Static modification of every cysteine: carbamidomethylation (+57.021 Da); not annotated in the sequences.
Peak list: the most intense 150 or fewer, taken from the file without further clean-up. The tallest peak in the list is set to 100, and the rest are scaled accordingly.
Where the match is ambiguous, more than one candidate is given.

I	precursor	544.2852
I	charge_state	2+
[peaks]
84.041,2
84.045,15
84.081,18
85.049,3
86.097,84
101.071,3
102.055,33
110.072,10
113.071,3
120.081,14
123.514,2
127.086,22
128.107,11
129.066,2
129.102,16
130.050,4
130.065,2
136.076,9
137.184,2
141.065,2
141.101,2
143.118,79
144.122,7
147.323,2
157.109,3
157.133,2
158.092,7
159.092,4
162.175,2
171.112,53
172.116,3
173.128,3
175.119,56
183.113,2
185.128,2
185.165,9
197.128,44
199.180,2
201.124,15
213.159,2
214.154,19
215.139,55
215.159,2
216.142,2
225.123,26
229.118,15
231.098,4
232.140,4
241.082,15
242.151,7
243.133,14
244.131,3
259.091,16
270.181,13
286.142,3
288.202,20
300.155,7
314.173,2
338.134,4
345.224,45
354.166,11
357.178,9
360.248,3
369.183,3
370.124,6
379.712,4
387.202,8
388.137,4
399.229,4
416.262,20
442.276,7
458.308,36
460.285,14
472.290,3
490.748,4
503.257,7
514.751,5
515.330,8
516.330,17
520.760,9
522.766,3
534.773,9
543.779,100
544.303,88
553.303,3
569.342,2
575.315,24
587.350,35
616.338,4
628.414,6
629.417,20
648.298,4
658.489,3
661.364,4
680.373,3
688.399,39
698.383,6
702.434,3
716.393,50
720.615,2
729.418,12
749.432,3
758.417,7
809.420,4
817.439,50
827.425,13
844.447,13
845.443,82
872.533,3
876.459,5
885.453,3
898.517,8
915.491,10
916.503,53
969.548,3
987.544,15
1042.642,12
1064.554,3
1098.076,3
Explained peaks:
84.05,imm E-H2O
85.05,imm E-H2O M+1
86.10,imm L/I
102.06,a1+
157.11,y1-H2O+
158.09,y1-NH3+
175.12,y1+
215.14,a2+
216.14,a2+ M+1
225.12,b2-H2O+
243.13,b2+
288.20,y2+
300.16,int. ELG
345.22,y3+
354.17,b3-H2O+
370.12,int. EEE-H2O
388.14,int. EEE
458.31,y4+
569.34,y5-H2O+
587.35,y5+
698.38,y6-H2O+
716.39,y6+
827.43,y7-H2O+
845.44,y7+
Best match: ELEEELGIR 99%
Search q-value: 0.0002 | From protein: Uncharacterized Nudix hydrolase PA4841 (PA4841, Q9HUW9) | Position in protein: 88-96 | Species: Pseudomonas aeruginosa | Observed mass: 1086.556 Da

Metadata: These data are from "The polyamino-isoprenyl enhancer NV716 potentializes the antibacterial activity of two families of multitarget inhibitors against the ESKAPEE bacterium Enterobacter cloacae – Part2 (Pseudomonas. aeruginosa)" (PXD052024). The sample was sourced from Pseudomonas aeruginosa BWHPSA046. The sample: strain: PAO1; material: total cell lysate; extract: streptavidin enrichment of desthiobiotin-clicked proteins. Proteolysis: trypsin. Source instrument: Q Exactive Plus. Processing: isotope clusters collapsed and converted to charge 1; other peaks left as measured.